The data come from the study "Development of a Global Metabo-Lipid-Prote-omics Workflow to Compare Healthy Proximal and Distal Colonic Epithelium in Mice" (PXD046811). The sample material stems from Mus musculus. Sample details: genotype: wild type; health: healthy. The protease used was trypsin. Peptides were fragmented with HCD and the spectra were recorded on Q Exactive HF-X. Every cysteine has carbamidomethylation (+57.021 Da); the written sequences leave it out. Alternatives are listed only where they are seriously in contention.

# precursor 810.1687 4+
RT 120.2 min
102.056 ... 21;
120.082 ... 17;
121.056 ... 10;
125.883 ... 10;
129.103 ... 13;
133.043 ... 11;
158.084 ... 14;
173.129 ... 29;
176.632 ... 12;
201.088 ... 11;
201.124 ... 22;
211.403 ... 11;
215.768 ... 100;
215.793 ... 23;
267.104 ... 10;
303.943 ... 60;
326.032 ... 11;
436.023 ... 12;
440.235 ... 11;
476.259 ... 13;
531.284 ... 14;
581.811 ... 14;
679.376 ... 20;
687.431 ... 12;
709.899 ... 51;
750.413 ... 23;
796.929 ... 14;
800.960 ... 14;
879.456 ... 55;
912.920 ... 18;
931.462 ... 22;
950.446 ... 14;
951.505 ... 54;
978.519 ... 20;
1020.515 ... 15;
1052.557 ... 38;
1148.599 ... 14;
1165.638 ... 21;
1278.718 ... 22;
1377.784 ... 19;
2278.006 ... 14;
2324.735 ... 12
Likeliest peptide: HEILSVAEVTTCEYEVVILTPLLCSHPK (prob. 0.90)
Formula: C144H233N35O45S2; Calculated monoisotopic mass: 3236.6461 Da; Precursor error: -0.1 ppm; Matched intensity: 44%; Bonds covered: 10 of 27; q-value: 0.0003; Protein: Endoplasmic reticulum lectin 1 (Erlec1, Q8VEH8); Observed mass: 3236.646 Da; Order not shown by the fragments: H1-E2, I3-V6, T10-V16, P21-K28
Explained peaks:
| m/z | ion |
|---|---|
| 102.056 | imm. E |
| 129.103 | y1-H2O |
| 133.043 | imm. C(cam) |
| 267.104 | b2 |
| 440.235 | b8^2+ |
| 476.259 | y8^2+ |
| 531.284 | b10-H2O^2+ |
| 581.811 | b11-H2O^2+ |
| 679.376 | b6 |
| 750.413 | b7 |
| 879.456 | b8 |
| 951.505 | y8 |
| 978.519 | b9 |
| 1020.515 | y17-H2O^2+ |
| 1052.557 | y9 |
| 1148.599 | y10-NH3 |
| 1165.638 | y10 |
| 1278.718 | y11 |
| 1377.784 | y12 |